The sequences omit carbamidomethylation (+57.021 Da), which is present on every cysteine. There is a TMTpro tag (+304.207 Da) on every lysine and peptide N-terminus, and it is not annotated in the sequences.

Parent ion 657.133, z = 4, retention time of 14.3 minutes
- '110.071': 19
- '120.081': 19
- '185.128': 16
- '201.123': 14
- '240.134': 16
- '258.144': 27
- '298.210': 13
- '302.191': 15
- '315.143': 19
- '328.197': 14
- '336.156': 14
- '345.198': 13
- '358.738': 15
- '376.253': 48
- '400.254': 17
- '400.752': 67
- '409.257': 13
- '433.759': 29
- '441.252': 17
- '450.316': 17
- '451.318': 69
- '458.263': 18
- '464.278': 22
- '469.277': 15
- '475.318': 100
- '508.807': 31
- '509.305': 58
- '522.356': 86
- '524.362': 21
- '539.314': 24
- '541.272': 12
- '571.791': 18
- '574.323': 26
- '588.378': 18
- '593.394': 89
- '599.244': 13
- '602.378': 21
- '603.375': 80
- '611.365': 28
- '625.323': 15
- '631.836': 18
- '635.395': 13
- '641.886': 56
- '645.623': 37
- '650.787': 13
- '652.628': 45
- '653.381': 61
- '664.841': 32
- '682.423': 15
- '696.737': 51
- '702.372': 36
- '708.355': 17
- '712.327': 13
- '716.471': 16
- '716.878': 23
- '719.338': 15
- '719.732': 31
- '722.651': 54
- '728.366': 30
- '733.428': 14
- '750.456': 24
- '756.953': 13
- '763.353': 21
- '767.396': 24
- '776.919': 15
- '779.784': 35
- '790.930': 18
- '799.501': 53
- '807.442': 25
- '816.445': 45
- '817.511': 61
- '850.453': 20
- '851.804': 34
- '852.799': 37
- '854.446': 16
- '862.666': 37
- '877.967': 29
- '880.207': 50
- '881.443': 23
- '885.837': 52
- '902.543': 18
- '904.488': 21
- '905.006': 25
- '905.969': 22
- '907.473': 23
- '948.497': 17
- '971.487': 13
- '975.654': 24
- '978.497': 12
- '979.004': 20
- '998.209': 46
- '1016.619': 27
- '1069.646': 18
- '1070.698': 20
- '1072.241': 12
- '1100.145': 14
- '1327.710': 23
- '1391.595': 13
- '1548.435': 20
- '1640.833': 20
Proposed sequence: AVQLTQAMDTSTVGVLLAAK, confident
Modified residues: only the fixed ones
Molecular formula: C103[13C]14H203N25[15N]4O35S
Calculated monoisotopic mass: 2624.5068 Da
Cleavages seen: 12 of 19
Source protein: Protein transport protein Sec31A (SEC31A, O94979)
Position in protein: 730-749
Precursor neutral mass: 2624.503 Da
Fragment annotation: 451.318 (y1+ +K), 522.356 (y2+ +A), 593.394 (y3+ +A), 975.654 (y7+), 588.378 (y9++ +TV), 682.423 (y11++ +TS), 905.006 (y15++), 376.253 (b1+ +A), 475.318 (b2+ +V), 603.375 (b3+ +Q), 716.471 (b4+ +L), 817.511 (b5+ +T), 1016.619 (b7+ +QA), 799.501 (b5-H2O+), 652.628 (precursor-H2O++++), 240.134 (int. TVG-H2O), 258.144 (int. TVG), 298.210 (int. LLA)

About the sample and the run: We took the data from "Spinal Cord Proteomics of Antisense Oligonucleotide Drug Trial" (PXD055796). The sample was prepared from Homo sapiens. Recorded for this sample: run type: fraction series; material: spinal cord tissue; extract: high-pH reversed-phase peptide fraction; fraction: 25. Digestion: trypsin. Acquisition: HCD on Orbitrap Astral.